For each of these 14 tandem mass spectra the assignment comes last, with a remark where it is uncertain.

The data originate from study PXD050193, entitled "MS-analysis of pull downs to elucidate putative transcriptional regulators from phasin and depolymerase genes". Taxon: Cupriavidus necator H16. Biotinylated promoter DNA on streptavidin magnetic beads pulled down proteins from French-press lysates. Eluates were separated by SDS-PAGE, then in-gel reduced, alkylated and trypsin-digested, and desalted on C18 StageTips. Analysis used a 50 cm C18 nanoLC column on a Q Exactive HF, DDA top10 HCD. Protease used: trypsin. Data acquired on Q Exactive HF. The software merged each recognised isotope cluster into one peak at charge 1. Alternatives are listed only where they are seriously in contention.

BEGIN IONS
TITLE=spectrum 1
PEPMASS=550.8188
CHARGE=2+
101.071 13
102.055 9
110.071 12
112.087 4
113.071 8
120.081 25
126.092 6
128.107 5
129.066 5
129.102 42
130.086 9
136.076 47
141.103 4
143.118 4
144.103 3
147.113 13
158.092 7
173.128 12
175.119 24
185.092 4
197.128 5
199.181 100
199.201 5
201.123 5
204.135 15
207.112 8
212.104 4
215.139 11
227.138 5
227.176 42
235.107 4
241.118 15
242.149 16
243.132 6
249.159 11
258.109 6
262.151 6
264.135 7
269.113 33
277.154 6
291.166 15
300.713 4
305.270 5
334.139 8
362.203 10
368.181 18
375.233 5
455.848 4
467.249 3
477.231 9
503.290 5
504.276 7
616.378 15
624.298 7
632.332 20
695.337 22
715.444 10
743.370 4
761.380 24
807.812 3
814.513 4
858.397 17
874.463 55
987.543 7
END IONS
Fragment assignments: 175.119 is y1 +R, 262.151 is y2 +S, 375.233 is y3 +I, 504.276 is y4 +E, 632.332 is y5 +Q, 761.380 is y6 +Q(deam), 874.463 is y7 +L, 987.543 is y8 +I, 227.176 is b2 +II, 158.092 is y1-NH3, 743.370 is y6-H2O, 199.181 is a2, 101.071 is imm(Q), 102.055 is imm(E), 112.087 is imm(R-NH3)
Best hit: IILQ(deam)QEISR
Match probability: 0.98
Measured neutral mass: 1099.623 Da

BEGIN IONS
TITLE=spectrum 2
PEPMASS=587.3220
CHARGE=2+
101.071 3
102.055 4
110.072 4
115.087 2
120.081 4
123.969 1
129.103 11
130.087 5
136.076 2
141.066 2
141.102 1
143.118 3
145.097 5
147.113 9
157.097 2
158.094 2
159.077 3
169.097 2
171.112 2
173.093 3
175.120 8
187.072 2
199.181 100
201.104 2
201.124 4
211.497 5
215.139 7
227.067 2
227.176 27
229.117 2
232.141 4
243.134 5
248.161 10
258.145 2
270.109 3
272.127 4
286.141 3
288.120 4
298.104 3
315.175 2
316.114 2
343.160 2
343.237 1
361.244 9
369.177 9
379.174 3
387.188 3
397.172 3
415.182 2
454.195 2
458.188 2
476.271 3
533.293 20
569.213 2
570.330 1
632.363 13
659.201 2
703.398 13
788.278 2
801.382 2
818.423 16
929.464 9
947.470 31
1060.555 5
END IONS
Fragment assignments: 147.113 is y1 +K, 248.161 is y2 +T, 361.244 is y3 +L, 476.271 is y4 +D, 533.293 is y5 +G, 632.363 is y6 +V, 703.398 is y7 +A, 818.423 is y8 +N(deam), 947.470 is y9 +E, 1060.555 is y10 +I, 227.176 is b2 +II, 129.103 is y1-H2O, 130.087 is y1-NH3, 343.237 is y3-H2O, 258.145 is y5-H2O++, 929.464 is y9-H2O, 199.181 is a2, 143.118 is int AV-CO, 157.097 is int VG, 159.077 is int N(deam)A-CO, 171.112 is int AV, 187.072 is int N(deam)A, 201.124 is int DL-CO, 215.139 is int LT, 229.117 is int DL, 243.134 is int IE, 286.141 is int N(deam)AV, 298.104 is int EN(deam)A-H2O, 316.114 is int EN(deam)A, 343.160 is int N(deam)AVG, 387.188 is int GDLT, 415.182 is int EN(deam)AV, 102.055 is imm(E)
Best hit: IIEN(deam)AVGDLTK
Match probability: 0.99
Measured neutral mass: 1172.629 Da

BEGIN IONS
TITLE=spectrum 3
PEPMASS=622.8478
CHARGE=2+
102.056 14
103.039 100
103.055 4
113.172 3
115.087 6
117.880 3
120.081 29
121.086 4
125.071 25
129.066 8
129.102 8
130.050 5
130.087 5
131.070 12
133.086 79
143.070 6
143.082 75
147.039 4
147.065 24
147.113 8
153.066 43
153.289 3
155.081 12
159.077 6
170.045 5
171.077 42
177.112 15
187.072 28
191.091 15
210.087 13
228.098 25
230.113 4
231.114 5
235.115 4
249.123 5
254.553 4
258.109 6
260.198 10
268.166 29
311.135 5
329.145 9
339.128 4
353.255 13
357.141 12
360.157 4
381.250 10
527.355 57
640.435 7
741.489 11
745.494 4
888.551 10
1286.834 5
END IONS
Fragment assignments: 147.113 is y1 +K, 260.198 is y2 +L, 527.355 is y5 +PGL, 640.435 is y6 +L, 741.489 is y7 +T, 888.551 is y8 +F, 171.077 is b2 +(ac)-GA, 228.098 is b3 +G, 357.141 is b4 +E, 129.102 is y1-H2O, 130.087 is y1-NH3, 153.066 is b2-H2O, 210.087 is b3-H2O, 339.128 is b4-H2O, 143.082 is a2, 329.145 is a4, 129.066 is int AG, 155.081 is int PG, 159.077 is int GE-CO, 187.072 is int GE, 231.114 is int FT-H2O, 249.123 is int FT, 258.109 is int AGE, 268.166 is int LPG, 381.250 is int LPGL, 102.056 is imm(E), 120.081 is imm(F), 121.086 is imm(F) isotope
Best hit: (ac)-GAGEFTLPGLLK
Match probability: 0.70
Measured neutral mass: 1243.681 Da

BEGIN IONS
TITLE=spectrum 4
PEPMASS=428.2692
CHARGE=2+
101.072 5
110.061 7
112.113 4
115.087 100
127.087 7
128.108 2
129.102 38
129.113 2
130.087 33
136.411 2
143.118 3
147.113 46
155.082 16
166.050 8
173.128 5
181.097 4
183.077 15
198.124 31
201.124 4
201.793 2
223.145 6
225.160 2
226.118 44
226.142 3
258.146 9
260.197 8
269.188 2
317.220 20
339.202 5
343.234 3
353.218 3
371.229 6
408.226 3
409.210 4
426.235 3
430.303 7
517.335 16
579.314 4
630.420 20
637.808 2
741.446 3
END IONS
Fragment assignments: 147.113 is y1 +K, 260.197 is y2 +L, 317.220 is y3 +G, 430.303 is y4 +I, 517.335 is y5 +S, 630.420 is y6 +L, 226.118 is b2 +(+26)-AQ, 339.202 is b3 +L, 426.235 is b4 +S, 129.102 is y1-H2O, 130.087 is y1-NH3, 741.446 is y7-NH3, 371.229 is y7-NH3++, 408.226 is b4-H2O, 409.210 is b4-NH3, 579.314 is b6-NH3, 198.124 is a2, 173.128 is int LS-CO, 201.124 is int LS, 258.146 is int SIG, 101.072 is imm(Q)
Best hit: (+26)-AQLSIGLK
Match probability: 0.90
Measured neutral mass: 854.524 Da

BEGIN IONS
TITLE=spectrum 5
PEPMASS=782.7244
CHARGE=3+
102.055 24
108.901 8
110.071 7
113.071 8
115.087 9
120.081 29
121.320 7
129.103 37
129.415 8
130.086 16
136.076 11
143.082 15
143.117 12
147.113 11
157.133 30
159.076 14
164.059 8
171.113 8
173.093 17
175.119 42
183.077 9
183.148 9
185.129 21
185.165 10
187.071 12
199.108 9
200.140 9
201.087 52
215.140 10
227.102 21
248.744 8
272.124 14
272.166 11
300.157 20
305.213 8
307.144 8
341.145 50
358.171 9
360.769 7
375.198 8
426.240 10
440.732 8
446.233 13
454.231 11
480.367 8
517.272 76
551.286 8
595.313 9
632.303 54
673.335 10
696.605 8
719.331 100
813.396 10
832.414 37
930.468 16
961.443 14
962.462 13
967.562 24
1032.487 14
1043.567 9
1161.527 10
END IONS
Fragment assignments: 175.119 is y1 +R, 375.198 is y3 +AE, 446.233 is y4 +A, 517.272 is y5 +A, 632.303 is y6 +N(deam), 719.331 is y7 +S, 832.414 is y8 +L, 961.443 is y9 +E, 1032.487 is y10 +A, 1161.527 is y11 +E, 673.335 is b6, 930.468 is b9 +VSA, 1043.567 is b10 +I, 358.171 is y3-NH3, 272.124 is int AAE, 300.157 is int GEL, 102.055 is imm(E)
Best hit: MNKGELVSAIAAEAELSN(deam)AAAER
Match probability: 0.99
Measured neutral mass: 2345.151 Da

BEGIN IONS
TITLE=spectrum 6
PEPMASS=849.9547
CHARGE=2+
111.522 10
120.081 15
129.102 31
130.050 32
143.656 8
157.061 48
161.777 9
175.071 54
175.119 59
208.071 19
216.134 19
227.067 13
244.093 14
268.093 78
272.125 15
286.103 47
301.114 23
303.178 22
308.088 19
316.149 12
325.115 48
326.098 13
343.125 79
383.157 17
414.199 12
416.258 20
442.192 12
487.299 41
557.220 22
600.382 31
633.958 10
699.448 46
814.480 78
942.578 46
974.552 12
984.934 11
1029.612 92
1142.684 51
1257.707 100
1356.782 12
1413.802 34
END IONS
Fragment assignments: 175.119 is y1 +R, 303.178 is y2 +Q, 416.258 is y3 +L, 487.299 is y4 +A, 600.382 is y5 +L, 699.448 is y6 +V, 814.480 is y7 +D, 942.578 is y8 +K, 1029.612 is y9 +S, 1142.684 is y10 +L, 1257.707 is y11 +D, 1356.782 is y12 +V, 1413.802 is y13 +G, 286.103 is b2 +(ac)-DQ, 343.125 is b3 +G, 442.192 is b4 +V, 557.220 is b5 +D, 268.093 is b2-H2O, 325.115 is b3-H2O, 326.098 is b3-NH3, 130.050 is a1, 414.199 is a4, 216.134 is int SK, 272.125 is int GVD, 316.149 is int DLS
Best hit: (ac)-DQGVDLSKDVLALQR
Match probability: 0.85
Measured neutral mass: 1697.895 Da

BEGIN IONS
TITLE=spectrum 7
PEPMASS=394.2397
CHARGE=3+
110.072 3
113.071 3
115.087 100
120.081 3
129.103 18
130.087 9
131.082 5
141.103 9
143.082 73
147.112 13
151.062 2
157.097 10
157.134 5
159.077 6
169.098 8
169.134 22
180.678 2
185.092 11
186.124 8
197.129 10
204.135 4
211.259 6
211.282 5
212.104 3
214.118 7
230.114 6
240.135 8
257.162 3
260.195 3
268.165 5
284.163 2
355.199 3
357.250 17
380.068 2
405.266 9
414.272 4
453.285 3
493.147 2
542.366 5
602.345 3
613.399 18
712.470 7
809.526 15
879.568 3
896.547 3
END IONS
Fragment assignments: 147.112 is y1 +K, 260.195 is y2 +L, 357.250 is y3 +P, 542.366 is y4 +K(cam), 613.399 is y5 +A, 712.470 is y6 +V, 809.526 is y7 +P, 405.266 is y7++, 896.547 is y8 +S, 143.082 is b2 +AA, 214.118 is b3 +A, 129.103 is y1-H2O, 130.087 is y1-NH3, 115.087 is a2, 186.124 is a3, 131.082 is int AS-CO, 157.097 is int SP-CO, 159.077 is int AS, 169.134 is int PV-CO, 185.092 is int SP, 197.129 is int PV, 212.104 is int AAS-H2O, 230.114 is int AAS, 257.162 is int AK(cam), 268.165 is int PVA, 355.199 is int ASPV, 453.285 is int PVAK(cam)
Best hit: AAAASPVAK(cam)PLK
Match probability: 0.75
Measured neutral mass: 1179.697 Da

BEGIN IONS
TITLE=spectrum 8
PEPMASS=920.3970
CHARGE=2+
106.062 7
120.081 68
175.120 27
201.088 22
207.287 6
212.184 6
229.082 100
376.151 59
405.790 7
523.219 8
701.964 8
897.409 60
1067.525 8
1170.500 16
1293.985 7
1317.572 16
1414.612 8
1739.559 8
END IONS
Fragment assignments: 175.120 is y1 +R, 897.409 is y7, 1170.500 is y10 +GTD, 1317.572 is y11 +F, 229.082 is b2 +(+26)-SD, 376.151 is b3 +F, 523.219 is b4 +F, 201.088 is a2, 120.081 is imm(F)
Best hit: (+26)-SDFFFGTDPFSEFDR
Match probability: 0.40
Measured neutral mass: 1838.779 Da

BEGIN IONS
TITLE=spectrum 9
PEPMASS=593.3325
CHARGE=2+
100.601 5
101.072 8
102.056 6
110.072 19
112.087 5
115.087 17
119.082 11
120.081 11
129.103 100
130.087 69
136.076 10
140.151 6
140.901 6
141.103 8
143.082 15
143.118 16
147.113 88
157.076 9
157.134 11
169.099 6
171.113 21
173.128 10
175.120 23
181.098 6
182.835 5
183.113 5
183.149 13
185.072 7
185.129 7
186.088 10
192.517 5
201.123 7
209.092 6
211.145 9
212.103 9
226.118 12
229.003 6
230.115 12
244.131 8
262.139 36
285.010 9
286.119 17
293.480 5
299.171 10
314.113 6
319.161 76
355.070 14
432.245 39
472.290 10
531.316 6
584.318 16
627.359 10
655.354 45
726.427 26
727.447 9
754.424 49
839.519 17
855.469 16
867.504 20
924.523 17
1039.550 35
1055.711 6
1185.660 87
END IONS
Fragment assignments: 147.113 is y1 +K, 262.139 is y2 +D, 319.161 is y3 +G, 432.245 is y4 +L, 531.316 is y5 +V, 584.318 is b5, 655.354 is b6 +A, 754.424 is b7 +V, 867.504 is b8 +L, 924.523 is b9 +G, 1039.550 is b10 +D, 129.103 is y1-H2O, 130.087 is y1-NH3, 244.131 is y2-H2O, 627.359 is a6, 726.427 is a7, 1185.660 is precursor, 143.118 is int AV-CO, 171.113 is int AV, 173.128 is int TV-CO, 183.113 is int TV-H2O, 201.123 is int TV, 299.171 is int VQA, 101.072 is imm(Q), 112.087 is imm(R-NH3)
Best hit: (ac)-RGTVQAVLGDK
Match probability: 0.50
Measured neutral mass: 1184.650 Da

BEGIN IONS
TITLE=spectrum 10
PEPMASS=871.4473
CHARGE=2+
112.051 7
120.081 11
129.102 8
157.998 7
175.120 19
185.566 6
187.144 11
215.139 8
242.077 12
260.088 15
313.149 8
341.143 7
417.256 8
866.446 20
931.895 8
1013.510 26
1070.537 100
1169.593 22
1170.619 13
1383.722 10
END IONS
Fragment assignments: 175.120 is y1 +R, 417.256 is y3 +GK(cam), 866.446 is y8, 1013.510 is y9 +F, 1070.537 is y10 +G, 1169.593 is y11 +V, 1383.722 is y13 +TL, 260.088 is b3 +GDS, 242.077 is b3-H2O, 341.143 is b4-H2O, 187.144 is int TL-CO, 215.139 is int TL, 120.081 is imm(F)
Best hit: GDSVTLVGFGSFSAGK(cam)R
Match probability: 0.70
Measured neutral mass: 1740.880 Da

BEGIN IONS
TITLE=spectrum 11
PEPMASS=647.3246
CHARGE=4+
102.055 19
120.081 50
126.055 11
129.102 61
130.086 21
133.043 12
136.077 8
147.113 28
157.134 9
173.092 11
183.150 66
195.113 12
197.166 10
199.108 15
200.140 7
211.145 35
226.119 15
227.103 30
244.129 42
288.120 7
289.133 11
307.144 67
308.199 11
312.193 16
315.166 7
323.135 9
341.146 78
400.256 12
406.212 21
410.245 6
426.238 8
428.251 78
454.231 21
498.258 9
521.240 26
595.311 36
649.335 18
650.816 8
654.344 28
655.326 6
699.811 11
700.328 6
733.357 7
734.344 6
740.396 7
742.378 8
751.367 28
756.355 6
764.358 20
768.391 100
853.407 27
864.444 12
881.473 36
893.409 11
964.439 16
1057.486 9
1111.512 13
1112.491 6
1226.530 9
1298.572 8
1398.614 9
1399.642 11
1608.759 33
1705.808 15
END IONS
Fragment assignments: 764.358 is y7, 893.409 is y8 +E, 1298.572 is y11 +LYE, 1399.642 is y12 +T, 700.328 is y12++, 410.245 is b5, 312.193 is b7++ +RG, 102.055 is imm(E), 136.077 is imm(Y)
Best hit: GIAPARGPAPVAQ(deam)TLYEESAESQSR
Match probability: 0.25
Measured neutral mass: 2585.269 Da

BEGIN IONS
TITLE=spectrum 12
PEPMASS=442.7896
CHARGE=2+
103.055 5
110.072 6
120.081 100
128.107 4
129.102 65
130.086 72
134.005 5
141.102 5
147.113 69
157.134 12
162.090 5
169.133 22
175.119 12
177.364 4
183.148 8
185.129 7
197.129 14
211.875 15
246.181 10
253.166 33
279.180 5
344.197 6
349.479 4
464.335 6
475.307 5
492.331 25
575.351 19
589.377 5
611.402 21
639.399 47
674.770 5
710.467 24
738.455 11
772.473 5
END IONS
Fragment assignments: 147.113 is y1 +K, 246.181 is y2 +V, 589.377 is y5 +PVF, 492.331 is b4, 639.399 is b5 +F, 129.102 is y1-H2O, 130.086 is y1-NH3, 279.180 is b2-NH3, 475.307 is b4-NH3, 464.335 is a4, 611.402 is a5, 169.133 is int PV-CO, 197.129 is int PV, 344.197 is int PVF, 120.081 is imm(F)
Best hit: (+26)-LRPVFVK
Match probability: 0.85
Measured neutral mass: 883.565 Da

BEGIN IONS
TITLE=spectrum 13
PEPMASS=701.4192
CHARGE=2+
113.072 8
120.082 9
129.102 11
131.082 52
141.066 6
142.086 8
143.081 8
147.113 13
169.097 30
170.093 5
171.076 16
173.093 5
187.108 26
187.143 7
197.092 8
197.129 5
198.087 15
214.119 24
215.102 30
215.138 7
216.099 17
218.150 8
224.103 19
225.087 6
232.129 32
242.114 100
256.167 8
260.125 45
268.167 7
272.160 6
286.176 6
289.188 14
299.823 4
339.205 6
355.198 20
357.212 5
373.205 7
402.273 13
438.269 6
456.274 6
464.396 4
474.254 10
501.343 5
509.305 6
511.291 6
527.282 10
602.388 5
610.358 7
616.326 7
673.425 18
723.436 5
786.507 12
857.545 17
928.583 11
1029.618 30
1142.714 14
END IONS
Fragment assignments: 147.113 is y1 +K, 218.150 is y2 +A, 289.188 is y3 +A, 402.273 is y4 +L, 501.343 is y5 +V, 602.388 is y6 +T, 673.425 is y7 +A, 786.507 is y8 +I, 857.545 is y9 +A, 928.583 is y10 +A, 1029.618 is y11 +T, 1142.714 is y12 +L, 260.125 is b2 +(cam)-TT, 373.205 is b3 +L, 474.254 is b4 +T, 616.326 is b6 +AA, 129.102 is y1-H2O, 272.160 is y3-NH3, 456.274 is y10-NH3++, 242.114 is b2-H2O, 355.198 is b3-H2O, 527.282 is b5-H2O, 131.082 is a1, 232.129 is a2, 143.081 is int AA, 173.093 is int TA, 187.143 is int TL-CO, 197.129 is int TL-H2O, 215.138 is int TL, 256.167 is int AAI, 268.167 is int LTA-H2O, 286.176 is int LTA, 357.212 is int LTAA
Best hit: (cam)-TTLTAAIATVLAAK
Match probability: 0.70
Measured neutral mass: 1400.824 Da

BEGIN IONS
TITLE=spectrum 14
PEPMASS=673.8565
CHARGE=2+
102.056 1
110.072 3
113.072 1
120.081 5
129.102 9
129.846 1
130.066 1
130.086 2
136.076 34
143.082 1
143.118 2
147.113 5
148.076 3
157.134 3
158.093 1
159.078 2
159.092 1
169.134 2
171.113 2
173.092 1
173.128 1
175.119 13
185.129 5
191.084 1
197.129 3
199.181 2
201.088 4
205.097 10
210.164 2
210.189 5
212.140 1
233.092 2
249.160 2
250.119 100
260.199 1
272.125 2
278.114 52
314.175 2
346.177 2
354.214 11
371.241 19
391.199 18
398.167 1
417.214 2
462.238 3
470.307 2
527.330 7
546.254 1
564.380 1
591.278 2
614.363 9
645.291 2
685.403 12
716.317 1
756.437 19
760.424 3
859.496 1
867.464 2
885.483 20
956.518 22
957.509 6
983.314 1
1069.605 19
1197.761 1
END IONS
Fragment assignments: 175.119 is y1 +R, 371.241 is y3 +PV, 470.307 is y4 +V, 527.330 is y5 +G, 614.363 is y6 +S, 685.403 is y7 +A, 756.437 is y8 +A, 885.483 is y9 +E, 956.518 is y10 +A, 1069.605 is y11 +L, 278.114 is b2 +(cam)-GY, 391.199 is b3 +L, 462.238 is b4 +A, 591.278 is b5 +E, 158.093 is y1-NH3, 354.214 is y3-NH3, 867.464 is y9-H2O, 250.119 is a2, 143.082 is int AA, 157.134 is int LA-CO, 159.078 is int AS, 169.134 is int VP-CO, 173.092 is int AE-CO, 185.129 is int LA, 197.129 is int VP, 201.088 is int AE, 272.125 is int AEA, 102.056 is imm(E), 136.076 is imm(Y)
Best hit: (cam)-GYLAEAASGVPVR
Match probability: 0.70
Measured neutral mass: 1345.698 Da